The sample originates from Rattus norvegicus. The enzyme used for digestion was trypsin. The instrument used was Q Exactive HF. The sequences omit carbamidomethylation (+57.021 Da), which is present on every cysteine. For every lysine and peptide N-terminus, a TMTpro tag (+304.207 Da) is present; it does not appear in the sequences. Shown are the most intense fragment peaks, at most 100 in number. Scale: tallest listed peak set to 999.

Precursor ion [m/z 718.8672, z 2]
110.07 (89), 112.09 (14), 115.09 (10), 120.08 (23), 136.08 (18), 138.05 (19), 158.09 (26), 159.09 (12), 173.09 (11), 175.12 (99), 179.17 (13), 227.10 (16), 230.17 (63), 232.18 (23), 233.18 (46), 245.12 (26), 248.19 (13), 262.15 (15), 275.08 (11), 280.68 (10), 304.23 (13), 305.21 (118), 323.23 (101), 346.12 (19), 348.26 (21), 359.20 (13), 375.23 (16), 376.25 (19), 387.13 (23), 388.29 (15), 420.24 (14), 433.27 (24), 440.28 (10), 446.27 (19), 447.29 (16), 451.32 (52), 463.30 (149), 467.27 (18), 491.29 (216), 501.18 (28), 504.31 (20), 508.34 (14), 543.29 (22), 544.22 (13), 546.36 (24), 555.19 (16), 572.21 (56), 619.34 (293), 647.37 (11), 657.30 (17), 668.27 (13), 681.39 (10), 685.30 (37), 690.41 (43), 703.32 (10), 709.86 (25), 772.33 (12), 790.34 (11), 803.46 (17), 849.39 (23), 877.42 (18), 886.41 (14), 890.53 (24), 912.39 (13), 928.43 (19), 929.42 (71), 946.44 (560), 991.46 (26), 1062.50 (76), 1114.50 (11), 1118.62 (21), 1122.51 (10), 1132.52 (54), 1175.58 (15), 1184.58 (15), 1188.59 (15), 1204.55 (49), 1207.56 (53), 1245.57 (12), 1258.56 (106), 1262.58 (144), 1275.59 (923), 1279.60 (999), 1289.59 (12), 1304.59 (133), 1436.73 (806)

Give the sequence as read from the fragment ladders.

For the precursor at m/z 718.8672 in charge state 2+, the neutral mass is 1435.720 Da.

Take water plus a proton (19.018) as the start and read the y series from the C-terminus:
y1 175.12: +156.10 = R
y2 262.15: +87.03 = S
y3 375.23: +113.08 = L/I
y4 446.27: +71.04 = A
y(n) 849.39: +403.12 = a gap, left open
y(n) 946.44: +97.05 = P
Final y -> MH+: 490.29 = W with the terminal +304.21

For the b series, read from the N-terminus and start from a proton (1.007):
b1 491.29: +490.28 = W with the terminal +304.21
b(n) 877.42: +386.13 = a gap, left open
b(n) 991.46: +114.04 = N
b(n) 1062.50: +71.04 = A
b(n) 1175.58: +113.08 = L/I
The whole peptide (MH+ - H2O) lies 243.14 above the last b ion, matching possibly R + S (order not shown)

Given the precursor mass, the b ion at 877.42 and the y ion at 849.39 break bonds that are 289.08 apart: possibly C(+57.02) + E (order not shown)

Combined: WP[289.08 Da]NALSR. These steps give only the mass of each gap. L is written for L/I.

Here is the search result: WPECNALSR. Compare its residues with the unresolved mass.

289.08 = EC(+57.02) (calculated 289.073)
Peptide mass: 1435.720 Da (calculated).

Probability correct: 99%
Assignments:
* 112.09 = imm(R-NH3)
* 158.09 = y1-NH3
* 159.09 = imm(W)
* 175.12 = y1
* 245.12 = y2-NH3
* 262.15 = y2
* 305.21 = whole tag
* 346.12 = int CNA
* 375.23 = y3
* 387.13 = int PEC
* 446.27 = y4
* 463.30 = a1
* 491.29 = b1
* 501.18 = int PECN
* 543.29 = y5-NH3
* 572.21 = int PECNA
* 685.30 = int PECNAL
* 703.32 = y6-NH3
* 709.86 = p-H2O 2+
* 849.39 = y7
* 877.42 = b4
* 928.43 = y8-H2O
* 929.42 = y8-NH3
* 946.44 = y8
* 991.46 = b5
* 1062.50 = b6
* 1175.58 = b7
* 1436.73 = p